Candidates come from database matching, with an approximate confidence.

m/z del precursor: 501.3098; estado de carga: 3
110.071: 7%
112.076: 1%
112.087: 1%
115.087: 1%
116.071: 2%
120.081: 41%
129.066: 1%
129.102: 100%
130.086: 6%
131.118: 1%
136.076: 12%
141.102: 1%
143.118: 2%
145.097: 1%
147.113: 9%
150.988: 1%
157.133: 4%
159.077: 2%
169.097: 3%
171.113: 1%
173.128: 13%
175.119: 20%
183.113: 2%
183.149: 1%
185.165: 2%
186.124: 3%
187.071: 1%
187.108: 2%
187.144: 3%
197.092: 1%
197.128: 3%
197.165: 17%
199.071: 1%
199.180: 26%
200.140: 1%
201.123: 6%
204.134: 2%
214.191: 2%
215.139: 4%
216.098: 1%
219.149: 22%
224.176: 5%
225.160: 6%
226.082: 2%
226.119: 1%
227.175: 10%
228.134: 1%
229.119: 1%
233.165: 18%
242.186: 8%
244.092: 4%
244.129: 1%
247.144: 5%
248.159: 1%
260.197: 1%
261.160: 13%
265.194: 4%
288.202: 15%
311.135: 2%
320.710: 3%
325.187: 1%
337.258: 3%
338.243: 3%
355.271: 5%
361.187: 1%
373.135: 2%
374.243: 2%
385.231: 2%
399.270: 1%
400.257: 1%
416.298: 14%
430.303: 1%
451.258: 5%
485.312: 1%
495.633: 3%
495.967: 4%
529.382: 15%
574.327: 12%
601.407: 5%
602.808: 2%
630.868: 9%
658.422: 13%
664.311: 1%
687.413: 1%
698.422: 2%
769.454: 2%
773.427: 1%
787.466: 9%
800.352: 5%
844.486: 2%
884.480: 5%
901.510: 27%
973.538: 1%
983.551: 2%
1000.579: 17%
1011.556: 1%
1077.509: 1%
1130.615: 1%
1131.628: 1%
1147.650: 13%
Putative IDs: {"KLIFVNEELKLR": "very high, 99%"}
Modifications: none; Calculated monoisotopic mass: 1500.9028 Da; Bonds covered: 11 of 11; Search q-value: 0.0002; Taxon: Roseburia intestinalis; Order not fixed by the main ion series: none
Fragment assignments: immonium F (120.081); y7 (901.510); int(LI-28) (199.180); int(FV-28) (219.149); y1 (175.119); int(IF-28) (233.165); y8 (1000.579); y2 (288.202); y4 (529.382); y3 (416.298); int(IF) (261.160); y5 (658.422); y9 (1147.650); y9(2+) (574.327); int(LI) (227.175); y10(2+) (630.868); y6 (787.466); b2 (242.186); b2-17 (225.160); b3 (355.271); y7(2+) (451.258); b5 (601.407); y7-17 (884.480); b2-18 (224.176); int(FV) (247.144); int(NE) (244.092); p-17(3+) iso1 (495.967); y4(2+) (265.194); y5-18(2+) (320.710); b3-18 (337.258); p-17(3+) (495.633); b3-17 (338.243); int(LIF) (374.243); int(NEE) (373.135); y6-18(2+) (385.231); y8-17 (983.551); y6-18 (769.454); a2 (214.191); b7 (844.486); int(NE-18) (226.082); b6-17 (698.422); int(FVN) (361.187); y11(2+) (687.413); int(NE-28) (216.098); immonium R-17 (112.087); b4-17 (485.312); y3-17(2+) (200.140); b8 (973.538); y3-17 (399.270); y9-17 (1130.615)

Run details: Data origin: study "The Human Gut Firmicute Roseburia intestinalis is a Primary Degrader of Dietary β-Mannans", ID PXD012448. Species: Roseburia intestinalis L1-82. Mid-exponential cultures; bead-beating lysis, TCA precipitation, SDS-PAGE cut into five slices, in-gel tryptic digestion, C18 ZipTip desalting; nanoLC-MS/MS on Q Exactive; MaxQuant label-free quantification. Recorded for this sample: strain: L1-82; genome: PRJNA30005; medium: YCFA with 0.5% acetylated galactoglucomannan; time: mid-exponential phase. For digestion, trypsin was used. Data were collected with HCD fragmentation on Q Exactive.